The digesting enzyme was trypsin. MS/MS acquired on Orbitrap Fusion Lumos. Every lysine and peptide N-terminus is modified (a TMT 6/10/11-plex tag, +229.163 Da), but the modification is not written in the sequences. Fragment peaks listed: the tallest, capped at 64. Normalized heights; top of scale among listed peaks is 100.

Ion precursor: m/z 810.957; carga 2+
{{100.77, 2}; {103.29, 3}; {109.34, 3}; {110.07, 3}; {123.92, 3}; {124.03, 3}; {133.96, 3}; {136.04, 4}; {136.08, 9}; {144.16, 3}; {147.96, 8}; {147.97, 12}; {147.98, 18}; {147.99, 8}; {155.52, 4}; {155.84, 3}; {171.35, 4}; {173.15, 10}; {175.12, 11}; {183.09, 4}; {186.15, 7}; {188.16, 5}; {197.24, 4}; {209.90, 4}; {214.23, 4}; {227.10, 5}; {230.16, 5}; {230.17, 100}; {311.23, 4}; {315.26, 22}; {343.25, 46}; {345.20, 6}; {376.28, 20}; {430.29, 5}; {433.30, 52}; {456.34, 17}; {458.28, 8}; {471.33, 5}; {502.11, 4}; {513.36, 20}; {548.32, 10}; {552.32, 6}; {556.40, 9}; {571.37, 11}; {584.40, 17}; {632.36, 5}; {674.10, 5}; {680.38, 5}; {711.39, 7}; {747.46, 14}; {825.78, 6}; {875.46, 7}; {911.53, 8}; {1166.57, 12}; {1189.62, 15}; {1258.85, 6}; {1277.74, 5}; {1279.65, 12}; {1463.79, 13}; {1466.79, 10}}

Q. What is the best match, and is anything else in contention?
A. LLGAYYYDGK
Reliability: 99%

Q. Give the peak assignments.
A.
376.28,y1
433.30,y2
548.32,y3
711.39,y4
343.25,b1
456.34,b2
513.36,b3
584.40,b4
747.46,b5
315.26,a1
556.40,a4
136.08,imm. Y
230.17,tag ion

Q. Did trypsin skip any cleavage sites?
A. No site was missed.